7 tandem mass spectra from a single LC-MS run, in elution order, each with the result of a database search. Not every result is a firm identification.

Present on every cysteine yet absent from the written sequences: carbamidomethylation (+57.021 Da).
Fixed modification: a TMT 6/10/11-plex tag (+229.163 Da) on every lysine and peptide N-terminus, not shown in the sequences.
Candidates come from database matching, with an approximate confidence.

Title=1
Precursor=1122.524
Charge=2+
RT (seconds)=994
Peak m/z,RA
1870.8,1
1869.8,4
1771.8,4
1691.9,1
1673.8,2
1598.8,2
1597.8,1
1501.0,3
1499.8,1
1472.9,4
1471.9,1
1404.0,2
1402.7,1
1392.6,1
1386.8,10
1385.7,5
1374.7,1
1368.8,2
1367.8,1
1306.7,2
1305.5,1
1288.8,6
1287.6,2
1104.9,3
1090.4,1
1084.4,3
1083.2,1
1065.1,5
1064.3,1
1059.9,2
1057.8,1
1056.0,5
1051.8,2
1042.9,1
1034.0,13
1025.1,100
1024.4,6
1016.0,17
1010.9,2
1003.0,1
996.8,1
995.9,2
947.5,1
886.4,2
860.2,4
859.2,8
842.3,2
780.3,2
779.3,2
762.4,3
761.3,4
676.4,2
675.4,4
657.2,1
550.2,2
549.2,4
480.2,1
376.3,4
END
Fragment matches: 376.3 (y1 +K); 675.4 (y4 +PSD); 480.2 (b2 +SY); 859.2 (b5 +S(+79.97)PD); 1287.6 (y8-H3PO4); 1499.8 (y10-H3PO4); 549.2 (b3-H3PO4); 761.3 (b5-H3PO4); 676.4 (y4 isotope); 860.2 (b5 isotope)
Ranked matches:
1. SYS(+79.97)PDGKES(+79.97)PSDK	0.85
2. S(+79.97)YSPDGKES(+79.97)PSDK	0.05
Positional isomers that this scan does not fully resolve.
Elemental formula: C82[13C]12H151N18[15N]3O37P2
Bonds covered: 4 of 12

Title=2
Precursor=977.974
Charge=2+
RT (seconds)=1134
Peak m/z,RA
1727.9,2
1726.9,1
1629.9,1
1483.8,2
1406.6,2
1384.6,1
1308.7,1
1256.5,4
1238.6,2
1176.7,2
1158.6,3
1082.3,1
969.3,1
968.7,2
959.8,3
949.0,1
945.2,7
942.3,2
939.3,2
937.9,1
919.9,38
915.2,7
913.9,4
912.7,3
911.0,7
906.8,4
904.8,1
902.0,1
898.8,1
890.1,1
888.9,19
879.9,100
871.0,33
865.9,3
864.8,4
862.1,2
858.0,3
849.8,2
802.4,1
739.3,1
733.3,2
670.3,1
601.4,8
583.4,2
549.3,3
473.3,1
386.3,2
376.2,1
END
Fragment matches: 601.4 (y3 +PQK); 549.3 (b2 +RY); 1308.7 (y10-H3PO4); 802.4 (b5-H3PO4); 1256.5 (b9-H3PO4)
Ranked matches:
1. RYPSS(+79.97)ISSS(+79.97)PQK	0.55
2. RYPS(+79.97)SISSS(+79.97)PQK	0.15
3. RYPSS(+79.97)IS(+79.97)SSPQK	0.05
4. RYPSS(+79.97)ISS(+79.97)SPQK	0.05
5. something else	0.20
Positional isomers that this scan does not fully resolve.

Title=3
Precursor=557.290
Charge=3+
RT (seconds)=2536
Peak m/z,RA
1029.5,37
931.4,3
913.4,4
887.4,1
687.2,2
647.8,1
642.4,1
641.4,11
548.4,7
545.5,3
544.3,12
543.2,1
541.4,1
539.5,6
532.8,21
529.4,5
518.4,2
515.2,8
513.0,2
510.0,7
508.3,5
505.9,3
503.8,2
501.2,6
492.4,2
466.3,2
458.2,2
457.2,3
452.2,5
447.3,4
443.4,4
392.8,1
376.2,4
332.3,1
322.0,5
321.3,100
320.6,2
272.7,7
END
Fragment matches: 376.2 (y1 +K); 447.3 (y2 +A); 544.3 (y3 +P); 272.7 (y3++); 641.4 (y4 +P); 321.3 (y4++); 443.4 (y6++ +PF); 1029.5 (b7); 931.4 (b7-H3PO4); 642.4 (y4 isotope)
Ranked matches:
1. ASETS(+79.97)PFPPAK	0.75
2. ASET(+79.97)SPFPPAK	0.15
3. AS(+79.97)ETSPFPPAK	0.10
Positional isomers that this scan does not fully resolve.

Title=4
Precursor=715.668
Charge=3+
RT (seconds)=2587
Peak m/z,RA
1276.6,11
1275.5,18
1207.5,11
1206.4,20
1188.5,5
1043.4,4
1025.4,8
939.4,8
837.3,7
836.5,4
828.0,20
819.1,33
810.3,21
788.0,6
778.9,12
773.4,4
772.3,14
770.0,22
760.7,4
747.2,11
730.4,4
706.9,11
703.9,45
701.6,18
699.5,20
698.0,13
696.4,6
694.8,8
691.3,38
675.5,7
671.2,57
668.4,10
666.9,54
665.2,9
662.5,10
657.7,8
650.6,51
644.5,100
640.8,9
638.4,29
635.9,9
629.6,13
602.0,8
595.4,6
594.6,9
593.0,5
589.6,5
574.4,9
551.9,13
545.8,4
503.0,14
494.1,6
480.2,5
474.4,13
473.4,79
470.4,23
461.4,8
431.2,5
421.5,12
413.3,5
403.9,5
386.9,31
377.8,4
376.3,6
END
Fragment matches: 376.3 (y1 +K); 473.4 (y2 +P); 574.4 (y3 +T); 675.5 (y4 +T); 772.3 (y5 +P); 386.9 (y5++); 939.4 (y6 +S(+79.97)); 470.4 (y6++); 551.9 (y7++ +Y); 650.6 (y9++ +PT); 480.2 (b2 +YS); 1043.4 (b7); 1206.4 (b8 +Y); 421.5 (y6-H3PO4++); 503.0 (y7-H3PO4++); 747.2 (b5-H3PO4); 1025.4 (b7-H2O); 1188.5 (b8-H2O); 1275.5 (b9-H3PO4); 638.4 (b9-H3PO4++); 788.0 (b12-H3PO4++); 828.0 (b12-H2O++ or y13-H3PO4++); 474.4 (y2 isotope); 773.4 (y5 isotope); 1207.5 (b8 isotope); 1276.6 (b9-H3PO4 isotope)
Ranked matches:
1. YSPTS(+79.97)PTYS(+79.97)PTTPK	0.75
2. YSPT(+79.97)SPTYS(+79.97)PTTPK	0.15
3. YS(+79.97)PTSPTYS(+79.97)PTTPK	0.10
Positional isomers that this scan does not fully resolve.

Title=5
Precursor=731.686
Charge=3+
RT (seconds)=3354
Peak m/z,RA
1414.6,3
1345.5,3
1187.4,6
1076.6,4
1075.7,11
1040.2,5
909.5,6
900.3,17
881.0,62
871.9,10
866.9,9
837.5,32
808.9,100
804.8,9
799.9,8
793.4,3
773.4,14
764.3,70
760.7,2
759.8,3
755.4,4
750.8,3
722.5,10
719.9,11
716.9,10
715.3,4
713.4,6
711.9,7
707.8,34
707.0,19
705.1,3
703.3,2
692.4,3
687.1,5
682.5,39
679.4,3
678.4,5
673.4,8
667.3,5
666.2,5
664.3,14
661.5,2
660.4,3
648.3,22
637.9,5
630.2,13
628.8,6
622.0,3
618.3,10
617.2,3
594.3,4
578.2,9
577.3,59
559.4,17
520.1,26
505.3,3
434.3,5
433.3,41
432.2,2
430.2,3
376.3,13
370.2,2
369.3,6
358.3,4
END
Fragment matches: 376.3 (y1 +K); 433.3 (y2 +G); 577.3 (y4 +GS); 648.3 (y5 +A); 1187.4 (b8); 637.9 (b9++ +S); 1345.5 (b10 +A); 673.4 (b10++); 716.9 (b11++ +S); 773.4 (b12++ +L); 808.9 (b13++ +A); 837.5 (b14++ +G); 881.0 (b15++ +S); 559.4 (y4-H2O); 630.2 (y5-H2O); 628.8 (b9-H2O++); 664.3 (b10-H2O++); 1414.6 (b11-H2O); 707.8 (b11-H2O++); 764.3 (b12-H2O++); 759.8 (b13-H3PO4++); 799.9 (b13-H2O++); 871.9 (b15-H2O++); 900.3 (b16-H2O++); 434.3 (y2 isotope); 578.2 (y4 isotope)
Ranked matches:
1. QPS(+79.97)SDSEFSASLAGSGK	0.40
2. QPSS(+79.97)DSEFSASLAGSGK	0.35
3. QPSSDS(+79.97)EFSASLAGSGK	0.20
Positional isomers that this scan does not fully resolve.

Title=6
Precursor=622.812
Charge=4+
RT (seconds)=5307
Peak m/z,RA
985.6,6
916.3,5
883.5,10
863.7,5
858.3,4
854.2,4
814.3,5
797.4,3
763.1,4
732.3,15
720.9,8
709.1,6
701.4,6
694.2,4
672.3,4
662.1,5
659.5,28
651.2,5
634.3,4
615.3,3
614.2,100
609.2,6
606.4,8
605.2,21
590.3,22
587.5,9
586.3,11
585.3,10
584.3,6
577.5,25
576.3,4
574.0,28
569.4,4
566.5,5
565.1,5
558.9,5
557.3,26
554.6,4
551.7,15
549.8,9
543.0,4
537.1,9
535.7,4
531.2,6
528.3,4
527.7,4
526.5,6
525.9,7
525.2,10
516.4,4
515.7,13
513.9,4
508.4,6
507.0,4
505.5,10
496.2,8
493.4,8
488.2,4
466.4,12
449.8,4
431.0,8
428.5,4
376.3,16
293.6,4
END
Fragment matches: 376.3 (y1 +K); 505.5 (y2 +E); 634.3 (y3 +E); 551.7 (y8++); 659.5 (y10++ +ES); 709.1 (y11++ +V); 585.3 (b3 +TSS(+79.97)); 797.4 (b5 +VL); 985.6 (b7 +GM); 577.5 (b9-H2O++); 557.3 (a3); 586.3 (b4-H3PO4 or b9++)
Ranked matches:
1. TSS(+79.97)VLGMSVESAPAVEEEK	0.40
2. TS(+79.97)SVLGMSVESAPAVEEEK	0.40
3. T(+79.97)SSVLGMSVESAPAVEEEK	0.10
Positional isomers that this scan does not fully resolve.

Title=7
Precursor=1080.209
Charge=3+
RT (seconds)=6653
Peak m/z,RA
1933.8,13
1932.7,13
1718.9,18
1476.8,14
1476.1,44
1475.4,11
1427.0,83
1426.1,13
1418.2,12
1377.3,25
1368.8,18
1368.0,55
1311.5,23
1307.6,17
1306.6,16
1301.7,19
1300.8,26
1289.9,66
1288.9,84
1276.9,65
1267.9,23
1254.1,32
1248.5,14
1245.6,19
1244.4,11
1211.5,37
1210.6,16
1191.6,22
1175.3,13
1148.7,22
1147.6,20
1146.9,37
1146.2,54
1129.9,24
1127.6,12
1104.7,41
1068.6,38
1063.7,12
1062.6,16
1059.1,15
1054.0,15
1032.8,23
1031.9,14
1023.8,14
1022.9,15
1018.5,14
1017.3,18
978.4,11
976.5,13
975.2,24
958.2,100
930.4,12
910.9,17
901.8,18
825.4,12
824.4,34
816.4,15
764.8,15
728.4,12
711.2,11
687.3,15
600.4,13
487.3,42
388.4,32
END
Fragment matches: 388.4 (y3 +VNR); 487.3 (y4 +V); 600.4 (y5 +L); 687.3 (y6 +S); 816.4 (y7 +E); 930.4 (y8 +N); 1104.7 (y10 +SS); 1306.6 (y12 +MA); 824.4 (b6); 1127.6 (b9 +SES); 1718.9 (b14); 910.9 (b15++ +T); 1032.8 (b17++ +IM); 1276.9 (b22++); 1476.1 (b26++); 1210.6 (b10-H3PO4); 958.2 (b16-H2O++); 1059.1 (b18-H2O++); 1062.6 (b19-H3PO4++); 1146.2 (b20-H2O++); 1267.9 (b22-H2O++); 1368.0 (b24-H2O++)
Ranked matches:
1. IDGPVISEST(+79.97)PIAETIMASSNESLVVNR	0.70
2. IDGPVISESTPIAET(+79.97)IMASSNESLVVNR	0.10
3. IDGPVIS(+79.97)ESTPIAETIMASSNESLVVNR	0.10
4. IDGPVISES(+79.97)TPIAETIMASSNESLVVNR	0.05
Positional isomers that this scan does not fully resolve.

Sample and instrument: Source species: Homo sapiens. Conditions of this sample: strain: HEK293T; material: cells; extract: phosphopeptide enrichment (Fe-NTA); fraction: 5. The proteins had been digested by trypsin. The spectra come from Orbitrap Fusion Lumos, and fragmentation was by CID. Fragment tolerance: 0.5 m/z.